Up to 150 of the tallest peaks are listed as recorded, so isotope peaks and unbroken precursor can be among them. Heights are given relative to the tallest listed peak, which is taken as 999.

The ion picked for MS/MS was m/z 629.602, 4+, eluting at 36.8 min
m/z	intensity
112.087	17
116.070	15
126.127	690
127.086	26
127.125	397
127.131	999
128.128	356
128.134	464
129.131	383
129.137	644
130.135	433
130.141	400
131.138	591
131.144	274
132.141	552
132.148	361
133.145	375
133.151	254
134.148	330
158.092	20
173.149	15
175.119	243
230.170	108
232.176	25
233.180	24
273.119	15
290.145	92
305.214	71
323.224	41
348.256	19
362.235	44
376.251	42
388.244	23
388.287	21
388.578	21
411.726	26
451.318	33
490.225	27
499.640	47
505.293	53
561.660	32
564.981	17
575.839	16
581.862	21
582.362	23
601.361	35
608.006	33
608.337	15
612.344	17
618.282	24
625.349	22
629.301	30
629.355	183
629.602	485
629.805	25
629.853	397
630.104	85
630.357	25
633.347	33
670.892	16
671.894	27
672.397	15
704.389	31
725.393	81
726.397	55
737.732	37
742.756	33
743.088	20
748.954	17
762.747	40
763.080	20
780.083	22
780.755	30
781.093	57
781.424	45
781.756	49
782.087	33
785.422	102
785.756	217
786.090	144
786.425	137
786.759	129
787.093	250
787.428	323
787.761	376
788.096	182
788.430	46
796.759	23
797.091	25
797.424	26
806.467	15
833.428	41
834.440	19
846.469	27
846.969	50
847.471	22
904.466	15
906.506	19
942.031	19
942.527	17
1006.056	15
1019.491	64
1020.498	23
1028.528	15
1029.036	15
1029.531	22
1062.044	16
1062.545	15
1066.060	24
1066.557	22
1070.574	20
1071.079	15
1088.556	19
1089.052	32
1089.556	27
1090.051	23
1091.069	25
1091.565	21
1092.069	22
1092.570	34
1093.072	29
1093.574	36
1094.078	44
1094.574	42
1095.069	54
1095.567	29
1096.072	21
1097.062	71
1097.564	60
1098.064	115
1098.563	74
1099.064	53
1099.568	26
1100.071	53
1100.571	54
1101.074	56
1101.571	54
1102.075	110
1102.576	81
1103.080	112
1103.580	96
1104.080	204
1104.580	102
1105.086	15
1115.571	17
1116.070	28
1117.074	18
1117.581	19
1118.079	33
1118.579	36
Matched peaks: no ion series assigned
Call: no reliable match

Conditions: The sample analysed here came from Homo sapiens. Protease for the digest: trypsin. Instrument: Orbitrap Exploris 480; fragmentation: HCD.